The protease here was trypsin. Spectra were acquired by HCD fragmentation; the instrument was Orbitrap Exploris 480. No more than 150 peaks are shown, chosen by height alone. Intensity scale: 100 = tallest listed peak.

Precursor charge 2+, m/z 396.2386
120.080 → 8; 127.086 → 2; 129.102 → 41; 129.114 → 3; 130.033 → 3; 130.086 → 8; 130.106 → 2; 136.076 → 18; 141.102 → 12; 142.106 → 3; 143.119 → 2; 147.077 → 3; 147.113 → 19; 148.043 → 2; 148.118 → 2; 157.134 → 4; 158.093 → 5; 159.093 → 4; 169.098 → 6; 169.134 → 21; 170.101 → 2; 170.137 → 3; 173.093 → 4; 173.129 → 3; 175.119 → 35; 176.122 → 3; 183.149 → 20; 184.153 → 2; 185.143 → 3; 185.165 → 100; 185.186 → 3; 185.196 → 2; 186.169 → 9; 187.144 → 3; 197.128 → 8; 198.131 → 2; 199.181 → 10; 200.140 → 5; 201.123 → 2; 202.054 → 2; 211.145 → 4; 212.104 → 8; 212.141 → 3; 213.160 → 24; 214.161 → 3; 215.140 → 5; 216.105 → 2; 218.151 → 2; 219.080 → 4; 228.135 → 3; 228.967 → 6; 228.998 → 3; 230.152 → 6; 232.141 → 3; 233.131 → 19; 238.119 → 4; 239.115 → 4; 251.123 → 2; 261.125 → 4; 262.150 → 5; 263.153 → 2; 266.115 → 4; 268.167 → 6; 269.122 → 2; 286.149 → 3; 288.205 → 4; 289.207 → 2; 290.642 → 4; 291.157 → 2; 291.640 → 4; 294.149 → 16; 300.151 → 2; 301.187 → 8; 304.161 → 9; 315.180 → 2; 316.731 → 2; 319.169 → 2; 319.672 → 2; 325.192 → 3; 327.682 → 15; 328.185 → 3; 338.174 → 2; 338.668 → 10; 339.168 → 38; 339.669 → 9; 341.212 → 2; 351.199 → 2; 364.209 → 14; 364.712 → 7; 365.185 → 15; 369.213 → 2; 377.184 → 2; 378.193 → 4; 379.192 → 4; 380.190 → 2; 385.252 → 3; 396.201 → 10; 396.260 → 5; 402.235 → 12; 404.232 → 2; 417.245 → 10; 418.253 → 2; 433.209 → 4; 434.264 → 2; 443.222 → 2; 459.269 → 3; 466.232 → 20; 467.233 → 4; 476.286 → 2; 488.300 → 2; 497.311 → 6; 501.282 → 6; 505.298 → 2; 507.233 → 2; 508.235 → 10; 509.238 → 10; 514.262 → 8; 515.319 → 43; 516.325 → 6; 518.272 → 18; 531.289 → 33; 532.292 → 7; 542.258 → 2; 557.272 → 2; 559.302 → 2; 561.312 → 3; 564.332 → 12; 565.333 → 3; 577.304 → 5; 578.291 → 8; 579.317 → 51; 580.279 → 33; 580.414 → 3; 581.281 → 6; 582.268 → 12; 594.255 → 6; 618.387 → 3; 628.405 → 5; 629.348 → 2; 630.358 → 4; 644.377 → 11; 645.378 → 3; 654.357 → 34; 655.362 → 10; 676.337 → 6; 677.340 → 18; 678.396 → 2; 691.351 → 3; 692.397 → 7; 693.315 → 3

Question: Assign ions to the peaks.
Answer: 147.11 = y1 +K, 294.15 = y2 +M[Oxidation], 365.19 = y3 +A, 466.23 = y4 +T, 579.32 = y5 +L, 692.40 = y6 +I, 213.16 = b2 +VI, 129.10 = y1-H2O, 130.09 = y1-NH3, 230.15 = y2-CH4SO, 301.19 = y3-CH4SO, 402.24 = y4-CH4SO, 515.32 = y5-CH4SO, 561.31 = y5-H2O, 628.41 = y6-CH4SO, 185.17 = a2, 433.21 = internal LTAM[Oxidation], 148.12 = y1 isotope, 186.17 = a2 isotope, 214.16 = b2 isotope, 467.23 = y4 isotope, 516.33 = y5-CH4SO isotope

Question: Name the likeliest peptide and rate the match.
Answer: {"VILTAM[Oxidation]K": "99%"}

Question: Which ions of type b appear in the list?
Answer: b2.